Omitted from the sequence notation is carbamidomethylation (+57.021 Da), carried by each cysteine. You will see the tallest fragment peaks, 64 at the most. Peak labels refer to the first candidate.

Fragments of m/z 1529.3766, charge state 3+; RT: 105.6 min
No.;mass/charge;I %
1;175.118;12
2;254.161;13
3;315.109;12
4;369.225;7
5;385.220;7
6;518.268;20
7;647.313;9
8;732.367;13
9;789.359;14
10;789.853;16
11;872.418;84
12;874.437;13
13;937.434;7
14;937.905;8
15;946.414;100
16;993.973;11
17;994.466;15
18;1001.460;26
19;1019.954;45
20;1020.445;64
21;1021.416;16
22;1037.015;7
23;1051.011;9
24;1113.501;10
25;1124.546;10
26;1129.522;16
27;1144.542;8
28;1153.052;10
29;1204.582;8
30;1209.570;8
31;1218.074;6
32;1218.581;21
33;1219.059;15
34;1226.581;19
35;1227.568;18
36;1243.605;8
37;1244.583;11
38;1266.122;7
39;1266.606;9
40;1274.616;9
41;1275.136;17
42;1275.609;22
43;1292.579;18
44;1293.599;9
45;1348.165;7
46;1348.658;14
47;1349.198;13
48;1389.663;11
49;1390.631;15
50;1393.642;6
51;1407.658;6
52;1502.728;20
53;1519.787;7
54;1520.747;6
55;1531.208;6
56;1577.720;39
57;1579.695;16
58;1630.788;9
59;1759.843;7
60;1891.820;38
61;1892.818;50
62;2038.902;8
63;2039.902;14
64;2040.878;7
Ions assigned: 175.12 -> y1; 518.27 -> y4; 647.31 -> y5; 872.42 -> y7; 1001.46 -> y8; 1129.52 -> y9; 1292.58 -> y10; 1393.64 -> y11; 1577.72 -> y13; 789.36 -> y13^2+; 1891.82 -> y16; 946.41 -> y16^2+; 2038.90 -> y17; 1019.95 -> y17^2+; 254.16 -> b2; 1113.50 -> b10; 1226.58 -> b11; 1389.66 -> b12; 1502.73 -> b13; 1630.79 -> b14; 993.97 -> b18^2+; 1218.07 -> b22^2+; 1274.62 -> b23^2+; 1348.17 -> b24^2+; 937.91 -> y16-NH3^2+; 1209.57 -> b11-NH3; 1266.12 -> b23-NH3^2+; 994.47 -> b18^2+ M+1; 1348.66 -> b24^2+ M+1; 1892.82 -> y16 M+1; 2039.90 -> y17 M+1
Candidate: RPSYTN(-17.03)GPQEIYIQQGNGIFGMIFPGCPSTYQEPQESQQR (0.25); RPSYTNGPQ(-17.03)EIYIQQGNGIFGMIFPGCPSTYQEPQESQQR (0.10)
The fragments leave the site open.

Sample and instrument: Sample conditions: material: tempeh; extract: SDS lysate, S-Trap tryptic peptides. The protease used was trypsin. Fragment spectra were generated by HCD and measured on Orbitrap Exploris 480.